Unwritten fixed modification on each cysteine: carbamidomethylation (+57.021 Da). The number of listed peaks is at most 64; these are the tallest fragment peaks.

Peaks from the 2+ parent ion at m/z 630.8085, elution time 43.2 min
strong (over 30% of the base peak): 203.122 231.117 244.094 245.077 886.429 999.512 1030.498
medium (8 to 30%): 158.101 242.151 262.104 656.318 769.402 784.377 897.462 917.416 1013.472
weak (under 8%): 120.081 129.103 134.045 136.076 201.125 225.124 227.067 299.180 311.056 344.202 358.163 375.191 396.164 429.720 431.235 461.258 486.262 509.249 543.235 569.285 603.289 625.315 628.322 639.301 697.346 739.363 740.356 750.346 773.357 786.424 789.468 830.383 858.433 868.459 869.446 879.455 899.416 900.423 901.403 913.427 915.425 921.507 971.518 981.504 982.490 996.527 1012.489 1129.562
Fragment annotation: y1 +D at 134.05 | y2 +Q at 262.10 | y3 +L at 375.19 | y6 +HNF at 773.36 | y7 +G at 830.38 | y8 +S at 917.42 | y9 +L at 1030.50 | y10 +V at 1129.56 | b2 +MV at 231.12 | b3 +L at 344.20 | b4 +S at 431.24 | b6 +GH at 625.32 | b7 +N at 739.36 | b8 +F at 886.43 | b9 +L at 999.51 | y2-H2O at 244.09 | y2-NH3 at 245.08 | y3-NH3 at 358.16 | y9-H2O at 1012.49 | y9-NH3 at 1013.47 | b9-H2O at 981.50 | b9-NH3 at 982.49 | a2 at 203.12 | a8 at 858.43 | a9 at 971.52 | int LS at 201.13 | int LQ at 242.15 | int SGHN at 396.16 | imm. F at 120.08
Best candidate: MVLSGHNFLQD - very strong
Intensity explained: 71%
Organism: Homo sapiens
Precursor neutral mass: 1259.602 Da
Stretches of unproven order: none

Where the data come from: Sampled organism(s): Homo sapiens. Fragmentation technique: HCD.